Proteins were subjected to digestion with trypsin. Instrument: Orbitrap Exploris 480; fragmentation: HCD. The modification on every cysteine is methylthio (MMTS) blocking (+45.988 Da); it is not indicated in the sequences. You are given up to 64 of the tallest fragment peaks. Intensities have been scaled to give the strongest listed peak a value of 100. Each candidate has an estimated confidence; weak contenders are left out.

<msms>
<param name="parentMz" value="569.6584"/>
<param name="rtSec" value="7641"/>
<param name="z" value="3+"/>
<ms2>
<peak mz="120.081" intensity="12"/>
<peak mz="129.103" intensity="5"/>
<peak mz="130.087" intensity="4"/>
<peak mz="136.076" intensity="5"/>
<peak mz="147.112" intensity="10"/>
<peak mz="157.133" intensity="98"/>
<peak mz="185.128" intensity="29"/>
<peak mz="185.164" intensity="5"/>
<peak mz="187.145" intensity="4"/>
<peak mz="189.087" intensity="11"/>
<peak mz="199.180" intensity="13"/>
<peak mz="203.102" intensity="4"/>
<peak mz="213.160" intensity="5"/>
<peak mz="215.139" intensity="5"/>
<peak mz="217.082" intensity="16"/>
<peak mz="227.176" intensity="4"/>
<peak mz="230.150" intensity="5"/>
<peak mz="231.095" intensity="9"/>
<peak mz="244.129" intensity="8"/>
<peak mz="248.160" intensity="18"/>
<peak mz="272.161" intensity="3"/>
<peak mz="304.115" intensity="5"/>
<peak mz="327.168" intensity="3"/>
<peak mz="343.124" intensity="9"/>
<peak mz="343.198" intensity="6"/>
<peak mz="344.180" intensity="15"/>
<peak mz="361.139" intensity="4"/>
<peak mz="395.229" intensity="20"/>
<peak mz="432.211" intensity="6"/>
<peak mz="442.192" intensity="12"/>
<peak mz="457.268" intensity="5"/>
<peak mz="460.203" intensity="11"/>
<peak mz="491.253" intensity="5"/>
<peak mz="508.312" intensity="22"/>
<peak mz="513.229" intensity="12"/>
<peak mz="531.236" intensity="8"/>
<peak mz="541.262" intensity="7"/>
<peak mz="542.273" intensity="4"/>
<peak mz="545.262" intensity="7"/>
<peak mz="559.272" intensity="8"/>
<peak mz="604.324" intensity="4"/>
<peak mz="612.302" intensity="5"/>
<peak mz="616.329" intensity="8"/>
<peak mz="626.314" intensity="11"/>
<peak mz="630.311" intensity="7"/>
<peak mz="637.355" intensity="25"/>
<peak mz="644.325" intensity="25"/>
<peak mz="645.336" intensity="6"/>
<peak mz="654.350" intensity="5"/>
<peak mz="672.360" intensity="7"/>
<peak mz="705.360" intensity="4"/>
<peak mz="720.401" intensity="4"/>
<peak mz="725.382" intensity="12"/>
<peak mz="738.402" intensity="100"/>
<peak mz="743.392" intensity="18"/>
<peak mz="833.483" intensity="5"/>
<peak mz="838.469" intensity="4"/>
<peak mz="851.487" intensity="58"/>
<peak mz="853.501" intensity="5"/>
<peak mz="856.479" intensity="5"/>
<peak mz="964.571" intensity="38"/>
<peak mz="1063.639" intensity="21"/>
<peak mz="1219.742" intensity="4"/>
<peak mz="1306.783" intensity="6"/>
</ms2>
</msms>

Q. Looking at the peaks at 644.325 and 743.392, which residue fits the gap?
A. The distance between the peaks is 99.067, which fits the residue mass of valine (V), 99.068.

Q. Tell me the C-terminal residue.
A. That is lysine (K).

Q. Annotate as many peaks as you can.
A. y1 147.112; y2 248.160; y3 395.229; y4 508.312; y5 637.355; y6 738.402; y7 851.487; y8 964.571; y9 1063.639; b2 185.128; b3 272.161; b7 644.325; b8 743.392; b9 856.479; y1-H2O 129.103; y1-NH3 130.087; y2-H2O 230.150; y7-H2O 833.483; b7-H2O 626.314; b8-H2O 725.382; b9-H2O 838.469; a2 157.133; a7 616.329; int(VL-CO) 185.164; int(IT-CO) 187.145; int(SE-CO) 189.087; int(LI-CO) 199.180; int(TE-CO) 203.102; int(VL) 213.160; int(IT) 215.139; int(SE) 217.082; int(LI) 227.176; int(TE) 231.095; int(SGV) 244.129; int(SES) 304.115; int(SGVV) 343.198; int(ITE) 344.180; int(LITE) 457.268; int(TELF) 491.253; imm F 120.081

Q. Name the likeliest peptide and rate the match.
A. AISESGVVLITELFTK
Probability correct: 99%

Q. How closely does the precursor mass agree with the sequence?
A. The calculated m/z equals 569.6573; accordingly, the error equals +1.9 ppm.